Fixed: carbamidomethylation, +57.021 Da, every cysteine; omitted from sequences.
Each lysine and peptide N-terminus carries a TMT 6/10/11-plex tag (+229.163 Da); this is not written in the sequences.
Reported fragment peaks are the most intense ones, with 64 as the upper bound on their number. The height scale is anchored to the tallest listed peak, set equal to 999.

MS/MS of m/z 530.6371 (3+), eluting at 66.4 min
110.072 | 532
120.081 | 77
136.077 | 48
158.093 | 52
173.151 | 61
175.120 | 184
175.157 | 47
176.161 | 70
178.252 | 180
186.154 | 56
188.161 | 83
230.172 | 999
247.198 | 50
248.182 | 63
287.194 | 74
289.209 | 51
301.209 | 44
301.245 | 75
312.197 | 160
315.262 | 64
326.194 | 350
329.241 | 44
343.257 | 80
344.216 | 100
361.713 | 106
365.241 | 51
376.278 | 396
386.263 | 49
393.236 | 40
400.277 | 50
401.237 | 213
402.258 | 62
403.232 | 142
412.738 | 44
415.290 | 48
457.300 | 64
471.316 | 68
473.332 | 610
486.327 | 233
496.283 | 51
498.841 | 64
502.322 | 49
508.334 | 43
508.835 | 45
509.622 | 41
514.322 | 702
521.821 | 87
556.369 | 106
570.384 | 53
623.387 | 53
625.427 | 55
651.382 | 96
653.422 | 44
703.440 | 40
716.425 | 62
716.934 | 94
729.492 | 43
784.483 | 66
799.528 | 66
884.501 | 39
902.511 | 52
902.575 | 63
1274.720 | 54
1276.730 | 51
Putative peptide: NGLHATFM[+15.9949]PK
Confidence in the match: 0.99
Mods: oxidation on M8
Elemental formula: C66[13C]8H118N16[15N]2O18S
Monoisotopic mass: 1588.8801 Da
Cleavages seen: 7 of 9
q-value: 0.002
Organism: Desulfitobacterium hafniense
Assigned peaks:
* 110.072 = H immonium
* 120.081 = F immonium
* 230.172 = intact tag
* 326.194 = b4 2+
* 344.216 = b1
* 361.713 = b5 2+
* 376.278 = y1
* 401.237 = b2
* 403.232 = b6-H2O 2+
* 473.332 = y2
* 486.327 = a3
* 514.322 = b3
* 556.369 = y3-CH4SO
* 623.387 = a4
* 651.382 = b4
* 703.440 = y4-CH4SO

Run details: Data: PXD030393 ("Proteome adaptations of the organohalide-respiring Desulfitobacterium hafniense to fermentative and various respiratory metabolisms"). The sample was prepared from Desulfitobacterium hafniense DCB-2. Sample details: strain: DCB-2; material: cells; extract: OFF-Gel peptide fraction; fraction: 12. Peptides were generated by digestion with trypsin. Recorded with HCD fragmentation (instrument: Orbitrap Fusion Lumos).